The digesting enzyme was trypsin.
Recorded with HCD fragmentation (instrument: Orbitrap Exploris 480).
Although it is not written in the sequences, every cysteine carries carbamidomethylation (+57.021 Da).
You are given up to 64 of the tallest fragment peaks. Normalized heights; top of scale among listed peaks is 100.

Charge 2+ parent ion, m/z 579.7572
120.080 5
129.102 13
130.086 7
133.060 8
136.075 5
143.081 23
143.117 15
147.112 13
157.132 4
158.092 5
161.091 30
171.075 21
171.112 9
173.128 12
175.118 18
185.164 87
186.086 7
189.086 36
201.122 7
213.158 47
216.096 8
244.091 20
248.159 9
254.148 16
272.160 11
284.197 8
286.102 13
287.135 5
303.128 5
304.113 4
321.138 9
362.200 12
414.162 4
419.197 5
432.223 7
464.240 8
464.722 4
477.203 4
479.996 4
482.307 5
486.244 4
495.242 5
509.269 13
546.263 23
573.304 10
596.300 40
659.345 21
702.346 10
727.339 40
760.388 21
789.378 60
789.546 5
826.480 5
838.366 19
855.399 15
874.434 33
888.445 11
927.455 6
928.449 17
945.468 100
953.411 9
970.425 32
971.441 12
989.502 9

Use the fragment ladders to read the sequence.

Charge 2+ and m/z 579.7572 put the neutral mass of the precursor at 1157.500 Da.

y ladder as read from the C-terminus, with water plus a proton (19.018) as the base:
y1 147.112: +128.094 = K
y2 248.159: +101.047 = T
y3 362.200: +114.041 = N
y4 509.269: +147.069 = F
y5 596.300: +87.031 = S
y6 727.339: +131.039 = M
y7 855.399: +128.060 = Q
y8 970.425: +115.026 = D
MH+ - last y ion: 188.08 = perhaps S + T (order unknown)

b series, N-terminal residue first, counted from a proton (1.007):
b2 189.086: +188.079 = perhaps G + M, or S + T (order unknown)
b3 304.113: +115.027 = D

Sequence with mass gaps: (188.079 Da)DQMSFNTK.

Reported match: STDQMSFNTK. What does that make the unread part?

188.079 = ST (calculated 188.080)
Peptide mass: 1157.502 Da (calculated).

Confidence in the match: 99%
Fragment annotation: imm(F) 120.080; y1-H2O 129.102; y1-NH3 130.086; y1 147.112; a2 161.091; b2-H2O 171.075; b2 189.086; y2 248.159; b3-H2O 286.102; b3 304.113; y3 362.200; b4-H2O 414.162; y7-H2O++ 419.197; y8-NH3++ 477.203; y4 509.269; y5 596.300; y6 727.339; y7-NH3 838.366; y7 855.399; y8 970.425